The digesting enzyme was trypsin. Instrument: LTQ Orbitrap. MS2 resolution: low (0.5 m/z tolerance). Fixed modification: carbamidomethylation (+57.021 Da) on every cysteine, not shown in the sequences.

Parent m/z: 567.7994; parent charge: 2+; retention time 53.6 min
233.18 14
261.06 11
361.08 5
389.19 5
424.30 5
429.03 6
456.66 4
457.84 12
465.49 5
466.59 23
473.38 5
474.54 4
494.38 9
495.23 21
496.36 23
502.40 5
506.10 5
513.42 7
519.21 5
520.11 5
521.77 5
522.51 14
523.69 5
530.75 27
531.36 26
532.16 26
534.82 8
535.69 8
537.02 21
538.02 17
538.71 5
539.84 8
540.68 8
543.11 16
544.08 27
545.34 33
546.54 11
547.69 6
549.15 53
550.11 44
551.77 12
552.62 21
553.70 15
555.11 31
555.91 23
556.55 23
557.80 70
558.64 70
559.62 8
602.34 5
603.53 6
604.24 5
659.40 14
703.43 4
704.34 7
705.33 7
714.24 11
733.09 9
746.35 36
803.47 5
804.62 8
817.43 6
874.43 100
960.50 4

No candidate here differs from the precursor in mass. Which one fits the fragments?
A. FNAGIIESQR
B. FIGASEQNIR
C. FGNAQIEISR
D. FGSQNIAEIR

Answer: B
Matched b and y ions per candidate: 3 for A, 10 for B, 3 for C and 3 for D.

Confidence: very high, 99%
Fragment assignments:
mz,ion
659.40,y5
746.35,y6
817.43,y7
874.43,y8
494.38,y9(2+)
261.06,b2
389.19,b4
960.50,b9
513.42,y4-NH3
233.18,a2
558.64,p-H2O(2+)